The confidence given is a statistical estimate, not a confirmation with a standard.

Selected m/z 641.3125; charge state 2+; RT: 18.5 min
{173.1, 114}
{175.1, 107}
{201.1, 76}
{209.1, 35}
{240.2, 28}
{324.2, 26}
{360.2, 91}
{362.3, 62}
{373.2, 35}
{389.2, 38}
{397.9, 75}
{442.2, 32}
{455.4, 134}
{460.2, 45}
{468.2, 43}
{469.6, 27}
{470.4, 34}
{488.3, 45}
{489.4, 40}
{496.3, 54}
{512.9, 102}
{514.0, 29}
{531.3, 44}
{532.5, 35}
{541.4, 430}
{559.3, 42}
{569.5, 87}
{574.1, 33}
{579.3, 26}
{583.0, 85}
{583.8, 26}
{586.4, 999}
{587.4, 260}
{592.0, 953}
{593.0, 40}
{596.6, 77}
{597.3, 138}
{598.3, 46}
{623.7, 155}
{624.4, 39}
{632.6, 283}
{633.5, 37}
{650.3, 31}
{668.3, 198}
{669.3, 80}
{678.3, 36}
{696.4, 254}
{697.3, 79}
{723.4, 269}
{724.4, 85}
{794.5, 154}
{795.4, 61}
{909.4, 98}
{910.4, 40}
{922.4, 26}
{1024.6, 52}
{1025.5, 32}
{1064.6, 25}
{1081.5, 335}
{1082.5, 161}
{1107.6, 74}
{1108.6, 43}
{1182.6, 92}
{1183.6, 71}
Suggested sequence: VTGDDAHPEGKR
Match confidence: confident
Competing matches: none found
Modifications: none
Formula: C52H84N18O20
Precursor mass error: -0.4 ppm
Share of listed intensity explained: 83%
Backbone bonds with an ion: 9 of 11
Ion assignments: 175.1 [y1 +R] | 360.2 [y3 +GK] | 586.4 [y5 +PE] | 723.4 [y6 +H] | 362.3 [y6^2] | 794.5 [y7 +A] | 909.4 [y8 +D] | 455.4 [y8^2] | 1024.6 [y9 +D] | 512.9 [y9^2] | 1081.5 [y10 +G] | 541.4 [y10^2] | 1182.6 [y11 +T] | 592.0 [y11^2] | 201.1 [b2 +VT] | 373.2 [b4 +GD] | 488.3 [b5 +D] | 559.3 [b6 +A] | 696.4 [b7 +H] | 922.4 [b9 +PE] | 1107.6 [b11 +GK] | 1064.6 [y10-17] | 583.0 [y11-18^2] | 240.2 [b3-18] | 470.4 [b5-18] | 678.3 [b7-18] | 173.1 [a2] | 460.2 [a5] | 531.3 [a6] | 668.3 [a7] | 632.6 [p-18^2] | 587.4 [y5 iso1] | 697.3 [b7 iso1] | 724.4 [y6 iso1] | 795.4 [y7 iso1] | 910.4 [y8 iso1] | 1025.5 [y9 iso1] | 1082.5 [y10 iso1] | 1108.6 [b11 iso1] | 1183.6 [y11 iso1]

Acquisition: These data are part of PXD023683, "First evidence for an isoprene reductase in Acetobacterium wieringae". Protease for the digest: trypsin. The instrument was Orbitrap Fusion Lumos, and the fragmentation method was HCD. Low-resolution MS/MS; allow 0.5 m/z on fragment masses.